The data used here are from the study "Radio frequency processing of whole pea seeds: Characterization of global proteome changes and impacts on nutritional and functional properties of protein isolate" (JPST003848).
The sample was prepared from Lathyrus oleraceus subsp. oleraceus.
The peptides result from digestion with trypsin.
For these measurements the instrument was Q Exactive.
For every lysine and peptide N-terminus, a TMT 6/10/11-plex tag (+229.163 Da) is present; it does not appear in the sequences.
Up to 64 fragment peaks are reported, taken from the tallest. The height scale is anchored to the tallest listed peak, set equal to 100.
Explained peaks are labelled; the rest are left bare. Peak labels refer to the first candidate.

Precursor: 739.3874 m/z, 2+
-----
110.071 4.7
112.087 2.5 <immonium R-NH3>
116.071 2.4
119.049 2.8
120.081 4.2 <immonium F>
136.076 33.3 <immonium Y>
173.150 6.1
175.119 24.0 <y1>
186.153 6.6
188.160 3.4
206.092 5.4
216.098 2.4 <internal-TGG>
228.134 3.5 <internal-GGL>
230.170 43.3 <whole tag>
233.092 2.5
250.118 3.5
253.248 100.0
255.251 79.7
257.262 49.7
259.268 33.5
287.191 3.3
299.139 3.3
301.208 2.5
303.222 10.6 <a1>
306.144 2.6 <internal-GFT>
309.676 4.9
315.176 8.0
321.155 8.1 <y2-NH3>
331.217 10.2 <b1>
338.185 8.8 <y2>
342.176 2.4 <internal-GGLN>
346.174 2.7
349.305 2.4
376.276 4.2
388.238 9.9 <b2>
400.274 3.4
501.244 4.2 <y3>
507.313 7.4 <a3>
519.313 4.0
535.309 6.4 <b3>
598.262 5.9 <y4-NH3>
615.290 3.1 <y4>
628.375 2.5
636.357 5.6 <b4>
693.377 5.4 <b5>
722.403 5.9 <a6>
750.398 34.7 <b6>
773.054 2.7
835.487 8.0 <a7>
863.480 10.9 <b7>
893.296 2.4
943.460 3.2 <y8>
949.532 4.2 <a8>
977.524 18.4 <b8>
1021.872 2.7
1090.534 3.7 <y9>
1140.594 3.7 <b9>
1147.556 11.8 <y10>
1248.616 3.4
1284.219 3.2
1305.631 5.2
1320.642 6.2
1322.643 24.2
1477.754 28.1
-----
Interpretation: TGFTGGLNYYR
Estimated probability: 99%
PTMs: only the fixed ones
Chemical formula: C65[13C]4H101N16[15N]O19
Theoretical neutral mass: 1476.7564 Da
Mass error: +2.6 ppm
Explained intensity: 42%
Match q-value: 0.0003
Order taken from the database: none